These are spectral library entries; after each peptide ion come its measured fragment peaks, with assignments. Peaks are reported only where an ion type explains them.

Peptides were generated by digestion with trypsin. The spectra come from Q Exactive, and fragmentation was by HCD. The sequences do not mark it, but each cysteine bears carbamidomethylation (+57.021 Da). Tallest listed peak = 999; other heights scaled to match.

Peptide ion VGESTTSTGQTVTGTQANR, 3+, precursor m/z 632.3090
m/z 157.097 I 87 [b2]
m/z 159.076 I 35 [TG internal]
m/z 173.128 I 78 [TV-CO internal]
m/z 175.119 I 53 [y1]
m/z 186.087 I 29 [GQ internal]
m/z 187.072 I 55 [GE internal]
m/z 189.087 I 24 [ST internal]
m/z 201.123 I 36 [TV internal]
m/z 217.082 I 23 [ES internal]
m/z 269.124 I 45 [TGQ-H2O internal]
m/z 274.103 I 32 [GES internal]
m/z 286.139 I 70 [b3]
m/z 287.134 I 44 [TGQ internal]
m/z 289.161 I 46 [y2]
m/z 301.150 I 29 [TQA internal]
m/z 360.198 I 98 [y3]
m/z 365.186 I 59 [y7-H2O²⁺]
m/z 373.170 I 44 [b4]
m/z 374.190 I 35 [y7²⁺]
m/z 388.182 I 30 [TGQT internal]
m/z 456.210 I 29 [b5-H2O]
m/z 471.231 I 14 [y4-NH3]
m/z 488.259 I 110 [y4]
m/z 557.259 I 30 [b6-H2O]
m/z 589.305 I 132 [y5]
m/z 628.314 I 38 [y6-H2O]
m/z 646.327 I 451 [y6]
m/z 729.362 I 126 [y7-H2O]
m/z 730.353 I 64 [y7-NH3]
m/z 745.339 I 28 [b8-H2O]
m/z 747.374 I 999 [y7]
m/z 828.428 I 39 [y8-H2O]
m/z 846.443 I 124 [y8]
m/z 929.483 I 35 [y9-H2O]
m/z 947.493 I 89 [y9]
m/z 948.430 I 51 [b10]
m/z 1031.464 I 168 [b11-H2O]
m/z 1049.473 I 65 [b11]
Assignment confidence: 0.99

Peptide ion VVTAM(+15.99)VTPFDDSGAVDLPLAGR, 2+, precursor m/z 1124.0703
m/z 175.119 I 78 [y1]
m/z 232.140 I 112 [y2]
m/z 247.111 I 44 [M(+15.99)V internal]
m/z 300.192 I 44 [b3]
m/z 303.177 I 67 [y3]
m/z 318.148 I 46 [AM(+15.99)V internal]
m/z 320.128 I 78 [TAM(+15.99) internal]
m/z 348.157 I 48 [M(+15.99)VT internal]
m/z 353.219 I 52 [b4-H2O]
m/z 371.230 I 62 [b4]
m/z 419.195 I 184 [VTAM(+15.99) internal]
m/z 454.269 I 47 [b5-CH4SO]
m/z 490.271 I 46 [a5]
m/z 500.254 I 93 [b5-H2O]
m/z 513.315 I 428 [y5]
m/z 518.265 I 233 [b5]
m/z 553.336 I 61 [b6-CH4SO]
m/z 599.324 I 59 [b6-H2O]
m/z 617.333 I 138 [b6]
m/z 626.399 I 268 [y6]
m/z 654.383 I 63 [b7-CH4SO]
m/z 700.371 I 138 [b7-H2O]
m/z 718.382 I 140 [b7]
m/z 741.427 I 139 [y7]
m/z 765.382 I 58 [y15²⁺]
m/z 840.500 I 59 [y8]
m/z 968.558 I 54 [y10]
m/z 1055.587 I 90 [y11]
m/z 1092.075 I 54 [p-CH4SO²⁺]
m/z 1170.612 I 81 [y12]
m/z 1285.644 I 91 [y13]
m/z 1529.760 I 999 [y15]
m/z 1630.811 I 374 [y16]
m/z 1729.880 I 117 [y17]
m/z 1876.897 I 40 [y18]
Assignment confidence: 0.99

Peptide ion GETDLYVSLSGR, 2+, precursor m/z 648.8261
m/z 102.055 I 55 [imm(E)]
m/z 136.076 I 138 [imm(Y)]
m/z 159.076 I 195 [a2]
m/z 175.119 I 135 [y1]
m/z 187.071 I 386 [b2]
m/z 199.072 I 30 [TD-H2O internal]
m/z 201.124 I 49 [SL internal]
m/z 217.082 I 113 [TD internal]
m/z 229.117 I 41 [DL internal]
m/z 232.140 I 74 [y2]
m/z 249.160 I 37 [LY-CO internal]
m/z 270.109 I 56 [b3-H2O]
m/z 277.154 I 36 [LY internal]
m/z 288.119 I 87 [b3]
m/z 312.156 I 34 [TDL-H2O internal]
m/z 319.172 I 146 [y3]
m/z 330.166 I 100 [TDL internal]
m/z 385.134 I 114 [b4-H2O]
m/z 403.146 I 116 [b4]
m/z 432.257 I 137 [y4]
m/z 488.234 I 88 [a5]
m/z 498.218 I 58 [b5-H2O]
m/z 516.229 I 122 [b5]
m/z 519.288 I 654 [y5]
m/z 618.357 I 766 [y6]
m/z 661.287 I 37 [b6-H2O]
m/z 679.299 I 38 [b6]
m/z 760.354 I 29 [b7-H2O]
m/z 781.419 I 999 [y7]
m/z 894.505 I 239 [y8]
m/z 978.483 I 70 [b9]
m/z 1009.531 I 210 [y9]
m/z 1110.581 I 139 [y10]
Assignment confidence: 0.99